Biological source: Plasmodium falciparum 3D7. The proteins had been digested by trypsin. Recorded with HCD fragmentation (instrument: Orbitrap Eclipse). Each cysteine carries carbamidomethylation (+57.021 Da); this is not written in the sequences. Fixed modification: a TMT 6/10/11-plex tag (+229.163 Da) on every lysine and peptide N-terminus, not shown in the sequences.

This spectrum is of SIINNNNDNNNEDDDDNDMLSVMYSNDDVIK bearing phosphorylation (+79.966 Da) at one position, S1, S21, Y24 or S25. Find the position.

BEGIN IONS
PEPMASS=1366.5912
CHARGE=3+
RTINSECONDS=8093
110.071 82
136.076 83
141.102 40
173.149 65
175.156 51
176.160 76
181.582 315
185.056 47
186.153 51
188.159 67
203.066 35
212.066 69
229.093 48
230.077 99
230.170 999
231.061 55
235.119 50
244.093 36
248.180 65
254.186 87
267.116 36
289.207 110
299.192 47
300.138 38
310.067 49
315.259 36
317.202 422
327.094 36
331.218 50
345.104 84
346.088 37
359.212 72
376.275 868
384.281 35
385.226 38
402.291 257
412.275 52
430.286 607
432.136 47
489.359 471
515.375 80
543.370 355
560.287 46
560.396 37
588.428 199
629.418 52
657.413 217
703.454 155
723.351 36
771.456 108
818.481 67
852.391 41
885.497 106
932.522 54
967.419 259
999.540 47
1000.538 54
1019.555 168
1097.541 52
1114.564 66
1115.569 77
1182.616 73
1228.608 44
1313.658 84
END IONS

It sits on S21: SIINNNNDNNNEDDDDNDMLS(+79.97)VMYSNDDVIK. A fit to y8 at 1182.616 and y9 at 1313.658 is obtained with S21 and not with Y24. Fits S21, not S25: y7 at 1019.555, y8 at 1182.616 and y9 at 1313.658. b1 at 317.202, b2 at 430.286 and b3 at 543.370: consistent with S21, not with S1.

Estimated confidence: confident, 99%
Marked peaks: 136.076 Imm-Y, 203.066 internal DD-CO, 229.093 internal NN, 230.077 internal ND, 230.170 tag ion, 231.061 internal DD, 244.093 internal NE, 289.207 a1, 317.202 b1, 345.104 internal DDN, 346.088 internal DDD, 376.275 y1, 402.291 a2, 412.275 b2-H2O, 430.286 b2, 432.136 internal SNDD, 489.359 y2, 515.375 a3, 543.370 b3, 588.428 y3, 629.418 a4, 657.413 b4, 703.454 y4, 771.456 b5, 818.481 y5, 885.497 b6, 932.522 y6, 999.540 b7, 1000.538 b7+i, 1019.555 y7, 1097.541 b8-NH3, 1114.564 b8, 1115.569 b8+i, 1182.616 y8, 1228.608 b9, 1313.658 y9